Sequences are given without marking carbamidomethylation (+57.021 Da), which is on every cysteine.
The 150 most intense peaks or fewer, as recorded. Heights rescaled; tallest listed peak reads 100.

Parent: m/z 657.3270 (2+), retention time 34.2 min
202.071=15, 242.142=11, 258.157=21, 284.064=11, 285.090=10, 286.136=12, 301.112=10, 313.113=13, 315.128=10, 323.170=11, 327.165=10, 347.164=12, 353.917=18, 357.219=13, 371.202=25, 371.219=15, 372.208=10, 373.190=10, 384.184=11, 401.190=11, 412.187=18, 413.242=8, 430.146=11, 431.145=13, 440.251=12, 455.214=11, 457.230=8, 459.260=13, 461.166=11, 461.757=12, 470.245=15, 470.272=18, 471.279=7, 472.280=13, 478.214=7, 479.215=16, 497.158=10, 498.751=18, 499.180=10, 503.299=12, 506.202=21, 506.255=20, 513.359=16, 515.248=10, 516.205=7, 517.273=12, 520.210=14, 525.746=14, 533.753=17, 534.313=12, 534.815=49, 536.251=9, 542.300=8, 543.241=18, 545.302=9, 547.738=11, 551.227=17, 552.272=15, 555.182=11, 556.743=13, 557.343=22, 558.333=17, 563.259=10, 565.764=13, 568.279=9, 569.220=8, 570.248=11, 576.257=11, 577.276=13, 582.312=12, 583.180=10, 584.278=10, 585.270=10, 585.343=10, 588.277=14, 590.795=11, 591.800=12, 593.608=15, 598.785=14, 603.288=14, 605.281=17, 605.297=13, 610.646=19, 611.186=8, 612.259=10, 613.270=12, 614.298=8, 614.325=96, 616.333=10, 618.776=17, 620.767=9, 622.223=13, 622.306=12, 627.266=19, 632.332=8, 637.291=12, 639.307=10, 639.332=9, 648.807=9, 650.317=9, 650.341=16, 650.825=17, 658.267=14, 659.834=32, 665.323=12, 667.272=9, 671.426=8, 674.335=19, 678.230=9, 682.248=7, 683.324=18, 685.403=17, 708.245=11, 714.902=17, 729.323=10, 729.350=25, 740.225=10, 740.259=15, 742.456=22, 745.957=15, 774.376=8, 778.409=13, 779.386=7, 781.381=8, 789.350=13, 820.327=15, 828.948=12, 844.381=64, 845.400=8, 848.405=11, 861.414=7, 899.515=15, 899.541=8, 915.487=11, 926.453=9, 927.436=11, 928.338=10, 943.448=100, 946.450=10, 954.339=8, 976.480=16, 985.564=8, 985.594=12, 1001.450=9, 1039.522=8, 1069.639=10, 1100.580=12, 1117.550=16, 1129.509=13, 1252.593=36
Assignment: AIWVDDPAVGDR
Estimated confidence: 99%
Bonds covered: 7 of 11; Protein match: Endoglucanase H (CCNA_02137, A0A0H3C9N9); Residues: 289-300; Species: Caulobacter vibrioides
Fragment matches:
347.164: y3+
517.273: y5+
614.325: y6+
729.350: y7+
844.381: y8+
943.448: y9+
1129.509: y10+
371.202: b3+
470.272: b4+
556.743: y10-NH3++
648.807: precursor-NH3++
516.205: internal-WVDD
372.208: b3+ iso1
471.279: b4+ iso1

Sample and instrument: Sample species: Caulobacter vibrioides NA1000. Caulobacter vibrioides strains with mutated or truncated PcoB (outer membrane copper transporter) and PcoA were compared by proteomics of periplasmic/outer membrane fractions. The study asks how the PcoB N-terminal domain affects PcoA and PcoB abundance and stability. Experimental condition: strain: NA1000; medium: PYE. The digesting enzyme was trypsin. Recorded on timsTOF Pro.